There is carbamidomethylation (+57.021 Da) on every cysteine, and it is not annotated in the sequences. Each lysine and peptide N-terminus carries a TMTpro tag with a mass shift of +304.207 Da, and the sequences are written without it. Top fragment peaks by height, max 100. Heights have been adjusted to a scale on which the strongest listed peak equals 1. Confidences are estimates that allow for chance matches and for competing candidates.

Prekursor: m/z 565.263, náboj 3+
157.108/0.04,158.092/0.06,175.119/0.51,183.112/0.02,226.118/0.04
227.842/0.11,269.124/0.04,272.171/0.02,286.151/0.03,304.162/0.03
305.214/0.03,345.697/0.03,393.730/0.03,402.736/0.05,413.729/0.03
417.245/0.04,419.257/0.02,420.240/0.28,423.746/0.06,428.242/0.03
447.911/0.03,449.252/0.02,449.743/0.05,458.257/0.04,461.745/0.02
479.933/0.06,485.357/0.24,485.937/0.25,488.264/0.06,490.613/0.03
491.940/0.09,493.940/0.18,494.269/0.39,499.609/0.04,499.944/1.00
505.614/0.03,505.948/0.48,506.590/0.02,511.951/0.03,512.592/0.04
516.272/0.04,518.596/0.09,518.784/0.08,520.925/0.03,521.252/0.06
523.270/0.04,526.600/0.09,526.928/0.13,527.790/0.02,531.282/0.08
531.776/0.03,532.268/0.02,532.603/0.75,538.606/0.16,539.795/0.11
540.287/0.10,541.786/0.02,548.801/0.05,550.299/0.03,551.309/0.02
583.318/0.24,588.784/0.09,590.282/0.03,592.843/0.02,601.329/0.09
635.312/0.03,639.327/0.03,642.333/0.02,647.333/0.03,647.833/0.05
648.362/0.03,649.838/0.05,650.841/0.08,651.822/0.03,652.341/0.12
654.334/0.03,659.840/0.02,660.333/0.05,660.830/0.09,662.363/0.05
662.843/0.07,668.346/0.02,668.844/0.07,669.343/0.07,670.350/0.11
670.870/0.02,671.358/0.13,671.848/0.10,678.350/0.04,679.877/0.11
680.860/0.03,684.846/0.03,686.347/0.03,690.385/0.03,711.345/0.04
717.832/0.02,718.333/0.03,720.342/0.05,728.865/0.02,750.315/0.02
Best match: DNRRS(+79.97)PS(+79.97)LER [0.99]
Molecular formula: C56[13C]7H111N21[15N]2O27P2
Explained intensity: 27%
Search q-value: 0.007
From protein: Ribonuclease 3 (DROSHA, Q9NRR4)
Species: Homo sapiens
Precursor neutral mass: 1692.767 Da
Peak identities: 157.108 = y1-H2O, 158.092 = y1-NH3, 175.119 = y1, 286.151 = y2-H2O, 304.162 = y2, 305.214 = tag ion, 345.697 = b3^2, 417.245 = y3, 420.240 = b1, 423.746 = b4^2, 458.257 = b5-H3PO4^2, 516.272 = b2-H2O, 532.603 = p-H3PO4^3, 583.318 = y5-H3PO4, 588.784 = y9-H3PO4^2, 590.282 = b7-H3PO4^2, 690.385 = b3, 711.345 = b9-H3PO4^2, 750.315 = y6-H3PO4

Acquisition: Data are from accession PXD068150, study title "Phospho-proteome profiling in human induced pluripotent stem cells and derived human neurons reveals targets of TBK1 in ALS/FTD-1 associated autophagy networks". The biological material was derived from Homo sapiens. Recorded for this sample: method: TMTpro 18-plex, Orbitrap HCD MS2. The proteins had been digested by trypsin. Fragmentation mode: HCD.